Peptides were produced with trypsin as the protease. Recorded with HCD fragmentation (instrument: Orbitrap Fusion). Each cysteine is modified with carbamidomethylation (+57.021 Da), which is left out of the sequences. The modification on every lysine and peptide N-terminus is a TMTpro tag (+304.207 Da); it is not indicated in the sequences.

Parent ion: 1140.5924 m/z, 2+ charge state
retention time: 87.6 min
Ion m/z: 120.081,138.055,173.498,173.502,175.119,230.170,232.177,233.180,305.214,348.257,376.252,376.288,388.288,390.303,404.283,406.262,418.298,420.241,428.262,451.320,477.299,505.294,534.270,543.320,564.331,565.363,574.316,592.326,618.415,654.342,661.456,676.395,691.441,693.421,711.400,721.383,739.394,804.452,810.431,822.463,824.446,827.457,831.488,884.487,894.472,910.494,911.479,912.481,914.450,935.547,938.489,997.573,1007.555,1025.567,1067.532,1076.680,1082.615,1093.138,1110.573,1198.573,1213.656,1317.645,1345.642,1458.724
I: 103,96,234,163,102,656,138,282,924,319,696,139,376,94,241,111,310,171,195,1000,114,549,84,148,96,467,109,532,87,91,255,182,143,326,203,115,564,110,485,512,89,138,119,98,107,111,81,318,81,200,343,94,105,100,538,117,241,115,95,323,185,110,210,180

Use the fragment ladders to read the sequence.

Precursor m/z = 1140.5924, charge = 2+, neutral mass = 2279.170 Da.

From the C-terminus, the y series, with water plus one proton (19.018) as its origin:
y1 451.320: +432.302 = K(+304.21)
y2 565.363: +114.043 = N
y3 693.421: +128.058 = Q
y4 822.463: +129.042 = E
y5 935.547: +113.084 = L/I
y6 1082.615: +147.068 = F
y7 1213.656: +131.041 = M
From: last y ion; to: whole peptide (MH+); difference: 1066.52 = a gap (residues unknown)

Reading the b ions from the N-terminus, with a proton (1.007) as the start:
b1 376.252: +375.245 = A with the terminal +304.21
b2 505.294: +129.042 = E
b3 592.326: +87.032 = S
b4 739.394: +147.068 = F
b5 810.431: +71.037 = A
b6 938.489: +128.058 = Q
b7 1067.532: +129.043 = E
b8 1198.573: +131.041 = M
b9 1345.642: +147.069 = F
b10 1458.724: +113.082 = L/I

Calculated mass 2279.175 Da; matched peptide AESFAQEMFIEQNK. Telling L from I takes more than these masses.

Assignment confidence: confident
What each peak is: 451.320 [y1] | 565.363 [y2] | 693.421 [y3] | 822.463 [y4] | 935.547 [y5] | 1082.615 [y6] | 1213.656 [y7] | 376.252 [b1] | 505.294 [b2] | 592.326 [b3] | 739.394 [b4] | 810.431 [b5] | 938.489 [b6] | 1067.532 [b7] | 1198.573 [b8] | 1345.642 [b9] | 1458.724 [b10] | 676.395 [y3-NH3] | 804.452 [y4-H2O] | 574.316 [b3-H2O] | 721.383 [b4-H2O] | 348.257 [a1] | 477.299 [a2] | 564.331 [a3] | 711.400 [a4] | 910.494 [a6] | 1317.645 [a9] | 120.081 [immonium F] | 305.214 [whole tag]